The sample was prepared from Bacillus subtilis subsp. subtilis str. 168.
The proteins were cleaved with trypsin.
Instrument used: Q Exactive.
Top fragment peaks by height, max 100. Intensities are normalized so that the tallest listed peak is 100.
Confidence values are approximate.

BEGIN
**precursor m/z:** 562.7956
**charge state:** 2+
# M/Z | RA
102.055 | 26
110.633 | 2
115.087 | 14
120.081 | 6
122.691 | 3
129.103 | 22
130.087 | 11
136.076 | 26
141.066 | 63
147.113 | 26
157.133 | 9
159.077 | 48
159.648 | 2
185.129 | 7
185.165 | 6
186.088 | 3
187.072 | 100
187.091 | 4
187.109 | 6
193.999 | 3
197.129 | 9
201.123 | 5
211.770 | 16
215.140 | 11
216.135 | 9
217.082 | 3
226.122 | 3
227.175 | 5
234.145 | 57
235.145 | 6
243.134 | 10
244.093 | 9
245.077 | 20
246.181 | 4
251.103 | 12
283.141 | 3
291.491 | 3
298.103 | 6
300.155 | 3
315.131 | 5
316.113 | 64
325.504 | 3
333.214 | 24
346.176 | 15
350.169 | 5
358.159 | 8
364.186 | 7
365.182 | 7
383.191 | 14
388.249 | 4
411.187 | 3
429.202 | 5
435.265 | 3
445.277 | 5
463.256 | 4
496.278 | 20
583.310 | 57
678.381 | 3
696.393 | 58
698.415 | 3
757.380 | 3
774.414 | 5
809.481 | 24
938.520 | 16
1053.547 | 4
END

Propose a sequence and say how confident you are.
1. ADELLSYVSK, probability 99%

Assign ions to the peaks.
b2 = 187.07; b3 = 316.11; y6 = 696.39; y5 = 583.31; y2 = 234.15; a2 = 159.08; imm(E) = 102.06; imm(Y) = 136.08; y1 = 147.11; y3 = 333.21; y7 = 809.48; y1-H2O = 129.10; internal-DE = 245.08; y4 = 496.28; y8 = 938.52; internal-LSY-H2O = 346.18; internal-SY = 251.10; y1-NH3 = 130.09; internal-EL-CO = 215.14; internal-EL = 243.13; y2-H2O = 216.14; internal-DEL = 358.16; internal-LSY = 364.19; internal-VS = 187.11; b3-H2O = 298.10; internal-SYV = 350.17; internal-LL = 227.18; b4 = 429.20; internal-LS = 201.12; internal-LSYV = 463.26; y9 = 1053.55; b4-H2O = 411.19; y6-H2O = 678.38; internal-DE-CO = 217.08

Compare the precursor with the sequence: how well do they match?
The calculated m/z is 562.7953, so the error is +0.5 ppm.

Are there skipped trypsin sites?
No, none.